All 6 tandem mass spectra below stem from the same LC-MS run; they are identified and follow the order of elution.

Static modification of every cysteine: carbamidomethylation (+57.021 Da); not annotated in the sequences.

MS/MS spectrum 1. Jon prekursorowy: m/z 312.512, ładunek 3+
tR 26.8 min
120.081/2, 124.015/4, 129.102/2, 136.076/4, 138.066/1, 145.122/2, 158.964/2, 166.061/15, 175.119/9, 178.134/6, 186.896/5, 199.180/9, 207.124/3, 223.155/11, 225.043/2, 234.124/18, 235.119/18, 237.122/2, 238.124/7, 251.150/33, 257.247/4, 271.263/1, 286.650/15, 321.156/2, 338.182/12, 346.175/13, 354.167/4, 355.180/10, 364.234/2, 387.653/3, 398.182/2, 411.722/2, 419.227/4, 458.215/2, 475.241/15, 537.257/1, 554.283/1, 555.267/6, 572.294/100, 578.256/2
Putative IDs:
- LLHPHYR	0.99
Mods: none; Calculated mass: 934.5137 Da
Peak labels: immonium Y 136.076; y1 175.119; a2 199.180; int(HP-CO) 207.124; int(LH-CO) 223.155; int(HP) 235.119; y5(3+) 237.122; y3(2+) 238.124; int(LH) 251.150; y4(2+) 286.650; y2-NH3 321.156; y2 338.182; y5(2+) 355.180; b3 364.234; int(PHY) 398.182; y6(2+) 411.722; y3-NH3 458.215; y3 475.241; y4-H2O 554.283; y4-NH3 555.267; y4 572.294

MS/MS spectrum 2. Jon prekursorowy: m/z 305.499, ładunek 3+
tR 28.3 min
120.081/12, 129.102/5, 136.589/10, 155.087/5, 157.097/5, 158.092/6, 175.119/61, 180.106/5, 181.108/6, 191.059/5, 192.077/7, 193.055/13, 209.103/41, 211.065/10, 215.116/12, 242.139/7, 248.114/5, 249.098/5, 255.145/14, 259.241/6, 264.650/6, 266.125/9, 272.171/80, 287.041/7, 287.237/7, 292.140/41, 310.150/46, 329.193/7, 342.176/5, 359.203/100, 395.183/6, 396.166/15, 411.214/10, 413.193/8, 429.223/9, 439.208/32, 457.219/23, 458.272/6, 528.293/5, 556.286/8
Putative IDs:
- AHTFVSPR	0.99
Mods: none; Calculated mass: 913.4770 Da
Peak labels: immonium F 120.081; y2(2+) 136.589; y1-NH3 158.092; y1 175.119; y3(2+) 180.106; a2 181.108; b2 209.103; y2-NH3 255.145; y2 272.171; b3-H2O 292.140; b3 310.150; y3-NH3 342.176; y3 359.203; a4 429.223; b4-H2O 439.208; b4 457.219; y4 458.272; a5 528.293; b5 556.286

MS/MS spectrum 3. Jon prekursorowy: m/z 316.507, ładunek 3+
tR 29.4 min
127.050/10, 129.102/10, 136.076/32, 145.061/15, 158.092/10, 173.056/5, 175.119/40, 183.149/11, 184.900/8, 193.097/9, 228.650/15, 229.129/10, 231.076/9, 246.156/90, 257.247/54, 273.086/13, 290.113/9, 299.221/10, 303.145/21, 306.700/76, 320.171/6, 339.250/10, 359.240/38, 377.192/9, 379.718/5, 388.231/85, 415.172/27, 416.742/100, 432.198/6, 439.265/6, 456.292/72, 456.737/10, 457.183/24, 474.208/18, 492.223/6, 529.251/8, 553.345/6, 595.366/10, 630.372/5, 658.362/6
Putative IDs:
- DGYRPIAR	0.99
Mods: none; Calculated mass: 946.4985 Da
Peak labels: immonium Y 136.076; a2 145.061; y1-NH3 158.092; b2 173.056; y1 175.119; y4(2+) 228.650; y2-NH3 229.129; y2 246.156; y5(2+) 306.700; int(YR) 320.171; y3 359.240; int(GYR) 377.192; y6-NH3(2+) 379.718; y6(2+) 388.231; y7(2+) 416.742; y4-NH3 439.265; y4 456.292; b4-H2O 474.208; b4 492.223; y5-NH3 595.366

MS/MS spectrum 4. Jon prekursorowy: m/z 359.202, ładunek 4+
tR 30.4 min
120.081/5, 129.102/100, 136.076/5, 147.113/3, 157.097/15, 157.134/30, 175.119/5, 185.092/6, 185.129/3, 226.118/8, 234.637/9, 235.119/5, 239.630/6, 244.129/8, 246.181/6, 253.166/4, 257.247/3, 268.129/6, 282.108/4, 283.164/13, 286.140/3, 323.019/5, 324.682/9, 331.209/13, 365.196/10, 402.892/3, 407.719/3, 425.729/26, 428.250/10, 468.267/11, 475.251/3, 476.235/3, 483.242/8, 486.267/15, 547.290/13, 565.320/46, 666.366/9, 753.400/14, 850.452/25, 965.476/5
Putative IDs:
- GVAIKDPSTPHGVR	0.99
Mods: none; Calculated mass: 1432.7787 Da
Peak labels: a2 129.102; b2 157.097; int(AI-CO) 157.134; y1 175.119; int(PS) 185.092; int(AI) 185.129; y4(2+) 234.637; int(PH) 235.119; int(KD) 244.129; int(PST-H2O) 268.129; y5(2+) 283.164; int(PST) 286.140; y6-H2O(2+) 324.682; y3 331.209; y10(3+) 365.196; y11(3+) 402.892; y8(2+) 425.729; int(AIKD) 428.250; y4 468.267; b10-NH3(2+) 475.251; y9(2+) 483.242; y10(2+) 547.290; y5 565.320; y6 666.366; y7 753.400; y8 850.452; y9 965.476

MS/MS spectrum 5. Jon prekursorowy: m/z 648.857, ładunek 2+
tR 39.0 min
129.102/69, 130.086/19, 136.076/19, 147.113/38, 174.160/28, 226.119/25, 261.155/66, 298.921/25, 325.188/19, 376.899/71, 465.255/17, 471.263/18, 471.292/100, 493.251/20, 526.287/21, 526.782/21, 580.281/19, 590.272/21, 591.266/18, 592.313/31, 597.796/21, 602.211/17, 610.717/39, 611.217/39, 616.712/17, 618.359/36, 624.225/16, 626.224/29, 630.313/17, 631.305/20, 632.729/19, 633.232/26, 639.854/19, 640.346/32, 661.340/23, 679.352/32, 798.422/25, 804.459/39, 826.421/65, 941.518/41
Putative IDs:
- INQHSVFPLNK	0.99
Mods: none; Calculated mass: 1295.6986 Da
Peak labels: y1-H2O 129.102; y1-NH3 130.086; y1 147.113; y2 261.155; int(PLN) 325.188; a4 465.255; y8(2+) 471.263; y4 471.292; b4 493.251; y9-H2O(2+) 526.287; y9-NH3(2+) 526.782; b5 580.281; y10(2+) 592.313; y5 618.359; p-H2O(2+) 639.854; p-NH3(2+) 640.346; b6-H2O 661.340; b6 679.352; a7 798.422; y7 804.459; b7 826.421; y8 941.518

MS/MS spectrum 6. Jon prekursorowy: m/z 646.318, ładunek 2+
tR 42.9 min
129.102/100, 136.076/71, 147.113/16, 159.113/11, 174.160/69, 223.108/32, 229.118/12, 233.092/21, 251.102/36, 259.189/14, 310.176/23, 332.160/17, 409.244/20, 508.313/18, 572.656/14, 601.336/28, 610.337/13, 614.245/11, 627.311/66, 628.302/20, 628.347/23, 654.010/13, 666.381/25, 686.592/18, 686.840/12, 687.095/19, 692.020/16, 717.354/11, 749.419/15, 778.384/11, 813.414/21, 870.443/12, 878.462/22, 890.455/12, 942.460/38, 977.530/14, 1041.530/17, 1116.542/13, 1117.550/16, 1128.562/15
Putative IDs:
- YSVEM(ox)SAVVYK	0.99
Mods: oxidation on M5; Calculated mass: 1290.6166 Da
Peak labels: y1-H2O 129.102; immonium Y 136.076; y1 147.113; a2 223.108; b2-H2O 233.092; b2 251.102; y2 310.176; b3-H2O 332.160; y3 409.244; y4 508.313; y6 666.381; y7-CH4SO 749.419; y7 813.414; y8-CH4SO 878.462; y8 942.460; y9-CH4SO 977.530; y9 1041.530; y10 1128.562

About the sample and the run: Digestion of the proteins employed trypsin. Mass spectrometer: Q Exactive HF.